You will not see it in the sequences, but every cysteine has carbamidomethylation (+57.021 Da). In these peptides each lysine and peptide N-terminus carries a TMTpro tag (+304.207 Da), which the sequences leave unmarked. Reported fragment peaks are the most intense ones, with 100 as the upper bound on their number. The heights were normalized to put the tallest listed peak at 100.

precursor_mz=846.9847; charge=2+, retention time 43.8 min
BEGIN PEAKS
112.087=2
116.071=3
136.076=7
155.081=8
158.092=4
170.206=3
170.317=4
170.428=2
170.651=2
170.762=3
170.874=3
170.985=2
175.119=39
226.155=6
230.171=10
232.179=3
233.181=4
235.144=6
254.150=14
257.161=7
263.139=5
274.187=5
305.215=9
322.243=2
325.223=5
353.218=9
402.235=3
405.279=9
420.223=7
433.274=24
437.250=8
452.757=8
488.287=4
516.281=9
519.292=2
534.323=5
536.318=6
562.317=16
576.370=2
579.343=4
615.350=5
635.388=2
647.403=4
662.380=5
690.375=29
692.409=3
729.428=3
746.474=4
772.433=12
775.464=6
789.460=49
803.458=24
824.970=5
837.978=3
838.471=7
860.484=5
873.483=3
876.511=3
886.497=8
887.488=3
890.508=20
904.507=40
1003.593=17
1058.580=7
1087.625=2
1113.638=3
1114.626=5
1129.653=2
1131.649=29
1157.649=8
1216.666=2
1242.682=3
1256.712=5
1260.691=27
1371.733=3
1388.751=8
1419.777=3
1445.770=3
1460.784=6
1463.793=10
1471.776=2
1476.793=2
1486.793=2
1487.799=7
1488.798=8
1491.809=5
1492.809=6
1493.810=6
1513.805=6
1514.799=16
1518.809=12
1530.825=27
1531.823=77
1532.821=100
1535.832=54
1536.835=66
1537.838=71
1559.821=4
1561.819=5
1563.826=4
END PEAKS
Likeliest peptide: QEQLTPGVVYVR (prob. 99%)
Calculated mass: 1691.9531 Da
Mass error: +1.0 ppm
Cleavages seen: 11 of 11
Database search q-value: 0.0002
From protein: MKI67 FHA domain-interacting nucleolar phosphoprotein (NIFK, Q9BYG3)
Protein positions: 39-50
Protein's organism: Homo sapiens
Observed mass: 1691.955 Da
Order taken from the database: none
Matched peaks: y1 +R at 175.119 | y2 +V at 274.187 | y3 +Y at 437.250 | y4 +V at 536.318 | y5 +V at 635.388 | y6 +G at 692.409 | y7 +P at 789.460 | y8 +T at 890.508 | y9 +L at 1003.593 | y10 +Q at 1131.649 | y11 +E at 1260.691 | b1 +Q at 433.274 | b2 +E at 562.317 | b3 +Q at 690.375 | b4 +L at 803.458 | b5 +T at 904.507 | b7 +PG at 1058.580 | b8 +V at 1157.649 | b9 +V at 1256.712 | b10 +Y at 1419.777 | y1-NH3 at 158.092 | y2-NH3 at 257.161 | y3-NH3 at 420.223 | y4-NH3 at 519.292 | y7-NH3 at 772.433 | y8-NH3 at 873.483 | y10-H2O at 1113.638 | y10-NH3 at 1114.626 | y11-H2O at 1242.682 | b5-H2O at 886.497 | a1 at 405.279 | a2 at 534.323 | a3 at 662.380 | a4 at 775.464 | a5 at 876.511 | a8 at 1129.653 | p-H2O²⁺ at 837.978 | p-NH3²⁺ at 838.471 | int. PGV at 254.150 | int. PGVV at 353.218 | int. PGVVY at 516.281 | int. PGVVYV at 615.350 | immonium R-NH3 at 112.087 | immonium Y at 136.076 | whole tag at 305.215

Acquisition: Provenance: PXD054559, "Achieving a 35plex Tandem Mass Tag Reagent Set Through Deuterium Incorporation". Species sampled: Homo sapiens. The study extends TMTpro isobaric tagging to a 35-plex set by adding deuterium-containing reporter variants, normalising non-deuterated and deuterated channels as separate sub-plexes joined by a bridge channel. The approach was applied to compare protein expression between human cell lines and to a cysteine chemoproteomics experiment for compounds binding Pin1 cysteine-113. The sample: material: cells. Protease for the digest: trypsin. Ions fragmented via HCD.